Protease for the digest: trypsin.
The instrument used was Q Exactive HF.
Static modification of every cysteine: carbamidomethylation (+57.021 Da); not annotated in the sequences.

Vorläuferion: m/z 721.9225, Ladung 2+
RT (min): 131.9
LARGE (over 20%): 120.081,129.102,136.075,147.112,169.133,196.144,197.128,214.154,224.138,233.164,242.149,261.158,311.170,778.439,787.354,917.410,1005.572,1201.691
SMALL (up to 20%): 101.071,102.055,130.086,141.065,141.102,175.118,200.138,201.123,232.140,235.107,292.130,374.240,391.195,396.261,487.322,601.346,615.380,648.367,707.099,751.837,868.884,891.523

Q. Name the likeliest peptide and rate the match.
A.
  QLPVNLYQINLK, almost certain

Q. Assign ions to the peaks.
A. a1 101.071; y1-H2O 129.102; y1-NH3 130.086; immonium Y 136.075; y1 147.112; int. PV-CO 169.133; int. PV 197.128; a2 214.154; b2-H2O 224.138; b2 242.149; int. YQ 292.130; int. PVN 311.170; y3 374.240; int. NLY 391.195; y4 487.322; y10²⁺ 601.346; y5 615.380; b6-NH3 648.367; y6 778.439; y7 891.523; y8 1005.572; y10 1201.691

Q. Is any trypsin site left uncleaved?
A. No.

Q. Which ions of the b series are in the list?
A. b2.